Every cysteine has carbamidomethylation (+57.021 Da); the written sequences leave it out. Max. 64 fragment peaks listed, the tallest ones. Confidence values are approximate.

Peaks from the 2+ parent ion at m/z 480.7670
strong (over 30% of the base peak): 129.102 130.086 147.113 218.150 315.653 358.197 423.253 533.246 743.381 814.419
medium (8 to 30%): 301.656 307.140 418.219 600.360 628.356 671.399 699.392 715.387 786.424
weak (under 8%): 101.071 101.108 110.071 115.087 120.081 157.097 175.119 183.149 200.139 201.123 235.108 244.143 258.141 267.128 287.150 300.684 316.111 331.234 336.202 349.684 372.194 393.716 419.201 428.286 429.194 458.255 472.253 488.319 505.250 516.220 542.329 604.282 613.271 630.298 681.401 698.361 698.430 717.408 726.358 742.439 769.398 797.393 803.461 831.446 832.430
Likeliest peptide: N[+0.9840]FRNPLAK
Certainty: almost certain
PTMs: deamidation on N1
Calculated mass: 959.5189 Da
Matched intensity: 74%
Bond coverage: 7 of 7
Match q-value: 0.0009
Protein: Alpha-enolase (ENO1, P06733)
Residues: 427-434
Measured neutral mass: 959.519 Da
Annotation: 101.108 (immonium K), 120.081 (immonium F), 129.102 (y1-18), 130.086 (y1-17), 147.113 (y1), 200.139 (y2-18), 201.123 (y2-17), 218.150 (y2), 235.108 (a2), 267.128 (b4^2), 307.140 (b5-17^2), 315.653 (b5^2), 331.234 (y3), 372.194 (b6^2), 418.219 (int FRN), 419.201 (b3), 423.253 (y7^2), 428.286 (y4), 472.253 (parent-17^2), 505.250 (a4), 516.220 (b4-17), 533.246 (b4), 542.329 (y5), 613.271 (b5-17), 630.298 (b5), 681.401 (y6-17), 698.430 (y6), 715.387 (a6), 726.358 (b6-17), 743.381 (b6), 786.424 (a7), 797.393 (b7-17), 814.419 (b7)

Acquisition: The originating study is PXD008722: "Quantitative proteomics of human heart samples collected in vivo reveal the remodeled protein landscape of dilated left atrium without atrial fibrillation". Sample from Homo sapiens. Sample details: material: right atrium biopsy; clinical group: mitral valve regurgitation; fraction: 7. Protease for the digest: trypsin. Run on Q Exactive, fragmented with HCD.